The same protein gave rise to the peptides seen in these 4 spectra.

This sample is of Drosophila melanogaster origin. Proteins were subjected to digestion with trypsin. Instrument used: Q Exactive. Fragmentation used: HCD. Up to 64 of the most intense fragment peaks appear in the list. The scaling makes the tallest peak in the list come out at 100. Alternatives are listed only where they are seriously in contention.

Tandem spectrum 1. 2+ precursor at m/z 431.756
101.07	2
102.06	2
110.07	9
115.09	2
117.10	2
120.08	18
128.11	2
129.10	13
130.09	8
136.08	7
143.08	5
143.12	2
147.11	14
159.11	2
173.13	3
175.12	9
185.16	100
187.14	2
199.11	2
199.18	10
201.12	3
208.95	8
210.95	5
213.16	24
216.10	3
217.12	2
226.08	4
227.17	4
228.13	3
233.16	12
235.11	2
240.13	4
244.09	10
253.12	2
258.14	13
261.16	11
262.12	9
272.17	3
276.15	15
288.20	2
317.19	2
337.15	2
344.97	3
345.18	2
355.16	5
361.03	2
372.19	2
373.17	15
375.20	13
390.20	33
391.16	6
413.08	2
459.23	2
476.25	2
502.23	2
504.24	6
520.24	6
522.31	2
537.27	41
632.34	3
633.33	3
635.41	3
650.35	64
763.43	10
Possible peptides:
#1 VIIFNEK [almost certain, 99%]
Peaks accounted for:
147.11,y1
276.15,y2
390.20,y3
537.27,y4
650.35,y5
763.43,y6
213.16,b2
129.10,y1-H2O
130.09,y1-NH3
258.14,y2-H2O
372.19,y3-H2O
373.17,y3-NH3
520.24,y4-NH3
632.34,y5-H2O
633.33,y5-NH3
185.16,a2
199.18,II-CO internal
216.10,NE-CO internal
226.08,NE-H2O internal
227.17,II internal
233.16,IF-CO internal
244.09,NE internal
261.16,IF internal
262.12,FN internal
375.20,IFN internal
391.16,FNE internal
504.24,IFNE internal
102.06,immonium E
120.08,immonium F

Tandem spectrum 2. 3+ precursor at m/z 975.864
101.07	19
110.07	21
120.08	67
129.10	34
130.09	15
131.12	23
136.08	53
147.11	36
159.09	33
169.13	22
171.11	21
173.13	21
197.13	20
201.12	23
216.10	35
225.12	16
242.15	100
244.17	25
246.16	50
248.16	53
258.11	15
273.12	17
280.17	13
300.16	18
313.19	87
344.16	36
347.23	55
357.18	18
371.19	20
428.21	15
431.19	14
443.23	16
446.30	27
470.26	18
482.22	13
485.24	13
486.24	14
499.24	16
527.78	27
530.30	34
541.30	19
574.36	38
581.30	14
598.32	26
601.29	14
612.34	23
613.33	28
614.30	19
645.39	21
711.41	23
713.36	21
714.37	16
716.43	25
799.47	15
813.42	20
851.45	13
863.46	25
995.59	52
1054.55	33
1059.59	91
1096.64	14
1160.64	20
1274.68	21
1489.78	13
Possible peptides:
#1 IQALDAVASNAVLGLSQNTPVM[+15.9949]AAGAVVTK [almost certain, 99%]
Peaks accounted for:
147.11,y1
248.16,y2
347.23,y3
446.30,y4
574.36,y6
645.39,y7
716.43,y8
863.46,y9
1059.59,y11
530.30,y11^2
1160.64,y12
1274.68,y13
1489.78,y15
242.15,b2
313.19,b3
541.30,b5
612.34,b6
1054.55,b11
129.10,y1-H2O
130.09,y1-NH3
995.59,y11-CH4SO
1096.64,y12-CH4SO
225.12,b2-NH3
169.13,PV-CO internal
171.11,AV internal
173.13,LS-CO internal
197.13,PV internal
201.12,LS internal
216.10,SQ internal
273.12,ASN internal
300.16,ALD internal
357.18,DAVA internal
371.19,ALDA internal
428.21,QALD internal
431.19,SQNT internal
443.23,LSQN internal
486.24,PVM[+15.9949]AA internal
101.07,immonium Q

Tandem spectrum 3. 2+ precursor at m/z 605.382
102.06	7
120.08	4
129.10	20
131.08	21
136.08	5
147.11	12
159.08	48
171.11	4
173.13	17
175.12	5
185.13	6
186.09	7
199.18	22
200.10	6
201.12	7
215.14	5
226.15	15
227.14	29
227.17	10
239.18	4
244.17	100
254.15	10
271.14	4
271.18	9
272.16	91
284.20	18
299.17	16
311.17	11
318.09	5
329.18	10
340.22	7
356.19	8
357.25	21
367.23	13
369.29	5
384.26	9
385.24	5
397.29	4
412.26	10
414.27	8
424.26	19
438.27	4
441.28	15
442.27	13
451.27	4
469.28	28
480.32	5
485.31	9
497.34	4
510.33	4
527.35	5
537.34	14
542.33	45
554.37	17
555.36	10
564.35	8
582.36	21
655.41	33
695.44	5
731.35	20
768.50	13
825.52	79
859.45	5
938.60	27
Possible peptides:
#1 SALLGLLGGALPK [almost certain, 99%]
Peaks accounted for:
147.11,y1
244.17,y2
357.25,y3
485.31,y5
542.33,y6
655.41,y7
768.50,y8
825.52,y9
938.60,y10
159.08,b2
272.16,b3
385.24,b4
442.27,b5
129.10,y1-H2O
226.15,y2-H2O
227.14,y2-NH3
340.22,y3-NH3
254.15,b3-H2O
367.23,b4-H2O
424.26,b5-H2O
537.34,b6-H2O
131.08,a2
414.27,a5
171.11,LG internal
185.13,AL internal
186.09,GGA internal
199.18,LL-CO internal
227.17,LL internal
284.20,LLG internal
299.17,LGGA internal

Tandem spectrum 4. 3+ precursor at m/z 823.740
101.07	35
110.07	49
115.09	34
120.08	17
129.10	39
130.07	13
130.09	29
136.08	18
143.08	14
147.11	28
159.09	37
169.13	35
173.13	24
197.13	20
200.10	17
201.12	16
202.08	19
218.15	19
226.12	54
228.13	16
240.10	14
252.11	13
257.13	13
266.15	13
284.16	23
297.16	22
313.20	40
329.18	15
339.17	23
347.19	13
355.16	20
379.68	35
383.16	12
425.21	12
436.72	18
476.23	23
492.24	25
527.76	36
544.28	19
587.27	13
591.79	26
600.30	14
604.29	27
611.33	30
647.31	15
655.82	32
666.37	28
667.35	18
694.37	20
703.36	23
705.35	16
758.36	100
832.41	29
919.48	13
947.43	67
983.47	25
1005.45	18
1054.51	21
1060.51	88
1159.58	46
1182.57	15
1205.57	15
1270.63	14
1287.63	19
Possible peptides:
#1 VGRPSNM[+15.9949]PQAQQVIDEVQEEAK [almost certain, 99%]
Peaks accounted for:
147.11,y1
218.15,y2
347.19,y3
476.23,y4
604.29,y5
703.36,y6
832.41,y7
947.43,y8
1060.51,y9
1159.58,y10
1287.63,y11
313.20,b3
611.33,b6
758.36,b7
379.68,b7^2
983.47,b9
492.24,b9^2
1054.51,b10
527.76,b10^2
1182.57,b11
591.79,b11^2
655.82,b12^2
705.35,b13^2
130.09,y1-NH3
201.12,y2-NH3
329.18,y3-H2O
587.27,y5-NH3
1270.63,y11-NH3
919.48,b9-CH4SO
647.31,b12-NH3^2
129.10,a2
200.10,QA internal
202.08,SN internal
226.12,PQ internal
228.13,QV internal
257.13,QQ internal
297.16,PQA internal
425.21,PQAQ internal
101.07,immonium Q

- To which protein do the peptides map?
  Poly(U)-binding-splicing factor hfp (hfp, Q8T6B9).

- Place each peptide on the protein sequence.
  SALLGLLGGALPK (64-76), VGRPSNMPQAQQVIDEVQEEAK (203-224), IQALDAVASNAVLGLSQNTPVMAAGAVVTK (334-363), VIIFNEK (571-577).

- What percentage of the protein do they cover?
  In residues: 72 of 637, or 11%.